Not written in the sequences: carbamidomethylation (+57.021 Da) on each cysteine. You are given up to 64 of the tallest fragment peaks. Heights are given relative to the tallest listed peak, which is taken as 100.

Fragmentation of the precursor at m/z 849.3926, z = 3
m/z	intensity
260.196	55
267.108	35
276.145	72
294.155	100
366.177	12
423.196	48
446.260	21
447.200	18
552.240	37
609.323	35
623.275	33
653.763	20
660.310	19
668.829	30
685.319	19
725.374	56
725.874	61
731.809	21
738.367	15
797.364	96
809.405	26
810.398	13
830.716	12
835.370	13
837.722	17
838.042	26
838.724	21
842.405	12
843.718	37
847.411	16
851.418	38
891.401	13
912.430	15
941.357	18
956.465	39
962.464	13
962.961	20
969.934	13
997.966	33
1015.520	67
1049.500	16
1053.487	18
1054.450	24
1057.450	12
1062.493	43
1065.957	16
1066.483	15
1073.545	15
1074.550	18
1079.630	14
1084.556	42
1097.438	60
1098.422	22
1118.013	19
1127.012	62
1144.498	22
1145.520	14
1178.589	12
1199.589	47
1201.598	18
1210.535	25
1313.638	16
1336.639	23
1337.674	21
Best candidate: GVHEEATEEDIHDKFAEYGEIK (99%)
Modified residues: none | Chemical formula: C111H164N28O41 | Monoisotopic mass: 2545.1609 Da | Intensity explained: 69% | Organism: Homo sapiens | Measured neutral mass: 2545.156 Da
Assigned peaks:
294.155	b3
797.364	y20³⁺
276.145	b3-H2O
1127.012	y19²⁺
725.874	y12²⁺+i
1097.438	b10
725.374	y12²⁺
260.196	y2
423.196	b4
1199.589	y10
1062.493	y18²⁺
1084.556	y9
956.465	y8
552.240	b5
843.718	p-NH3³⁺
267.108	int(HE)
609.323	y5
623.275	b6
997.966	y17²⁺
668.829	y11²⁺
809.405	y7
1210.535	b11
1336.639	y11
731.809	b13²⁺
446.260	y4
962.961	y16²⁺+i
1118.013	y19-H2O²⁺
660.310	y11-NH3²⁺
1053.487	y18-H2O²⁺
847.411	y14²⁺
738.367	y6
962.464	y16²⁺
835.370	b8-H2O
366.177	int(VHE)

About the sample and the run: Derived from Homo sapiens. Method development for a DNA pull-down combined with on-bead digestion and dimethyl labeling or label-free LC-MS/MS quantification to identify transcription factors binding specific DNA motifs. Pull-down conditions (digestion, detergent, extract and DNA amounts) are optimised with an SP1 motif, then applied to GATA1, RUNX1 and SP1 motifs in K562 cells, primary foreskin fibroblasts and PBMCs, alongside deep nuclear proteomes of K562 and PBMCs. Sample details: strain: K562; treatment: none (nuclear proteome); extract: nuclear extract, FASP digest; method: label-free, UPS2 spike-in. The method of fragmentation was HCD.